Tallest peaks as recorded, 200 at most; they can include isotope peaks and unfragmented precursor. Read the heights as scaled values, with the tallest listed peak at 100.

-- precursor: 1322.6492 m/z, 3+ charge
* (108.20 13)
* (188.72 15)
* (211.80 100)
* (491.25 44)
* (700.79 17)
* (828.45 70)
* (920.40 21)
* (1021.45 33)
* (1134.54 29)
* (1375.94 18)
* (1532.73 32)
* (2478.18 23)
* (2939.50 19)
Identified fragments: 491.25 y4; 920.40 y7 +NWE; 1021.45 y8 +T; 1134.54 y9 +I; 1532.73 y13; 828.45 b8
Suggested sequence: KVTAEDALPFGTVLTLAATGSEM[Oxidation]NPDSVITNWETNEK
Match probability: 60%
Other candidates: something unlisted (prob. 40%)
Neutral mass: 3964.926 Da

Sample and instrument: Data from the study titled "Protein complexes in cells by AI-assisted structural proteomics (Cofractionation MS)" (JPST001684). The sample comes from Bacillus subtilis subsp. subtilis str. 168. The sample: strain: 168. Enzyme: trypsin. Instrument | Q Exactive.